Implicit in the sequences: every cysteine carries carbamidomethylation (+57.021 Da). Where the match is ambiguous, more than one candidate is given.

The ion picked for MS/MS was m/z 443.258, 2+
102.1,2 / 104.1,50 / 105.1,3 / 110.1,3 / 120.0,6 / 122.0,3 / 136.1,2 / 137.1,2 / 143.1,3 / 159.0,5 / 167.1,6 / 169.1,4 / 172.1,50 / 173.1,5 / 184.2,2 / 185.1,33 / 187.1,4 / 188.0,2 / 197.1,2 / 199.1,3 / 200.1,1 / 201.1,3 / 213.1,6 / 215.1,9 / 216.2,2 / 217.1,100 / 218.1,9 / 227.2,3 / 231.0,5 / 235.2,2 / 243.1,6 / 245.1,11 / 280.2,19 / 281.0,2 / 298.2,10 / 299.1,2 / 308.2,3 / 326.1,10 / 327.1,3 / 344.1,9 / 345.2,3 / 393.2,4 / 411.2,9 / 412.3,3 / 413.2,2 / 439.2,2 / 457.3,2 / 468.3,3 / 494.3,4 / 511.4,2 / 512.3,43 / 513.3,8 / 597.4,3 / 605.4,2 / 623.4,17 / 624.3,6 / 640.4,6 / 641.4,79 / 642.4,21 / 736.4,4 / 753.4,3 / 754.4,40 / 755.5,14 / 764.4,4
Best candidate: MLETILR(+10), 0.99
PTMs: a heavy SILAC label on R7
Elemental formula: C32[13C]6H70N6[15N]4O11S
Theoretical neutral mass: 884.5029 Da
Bonds covered: 6 of 6
From protein: CCR4-NOT transcription complex subunit 3 (CNOT3, O75175)
Taxon: Homo sapiens
Order taken from the database: none
Peaks accounted for:
ion	m/z
a2	217.1
y5	641.4
y4	512.3
y6	754.4
y1	185.1
y5 isotope	642.4
y2-H2O	280.2
y5-H2O	623.4
y6 isotope	755.5
b2	245.1
y2	298.2
y3	411.2
y4 isotope	513.3
y1-H2O	167.1
y6-H2O	736.4
y4-H2O	494.3
y3-H2O	393.2
b2-H2O	227.2
y3 isotope	412.3
b4-H2O	457.3

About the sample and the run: In terms of species, the sample is from Homo sapiens. Spectrometer: Orbitrap Fusion. Fragments were measured at unit resolution, so match them within 0.5 m/z.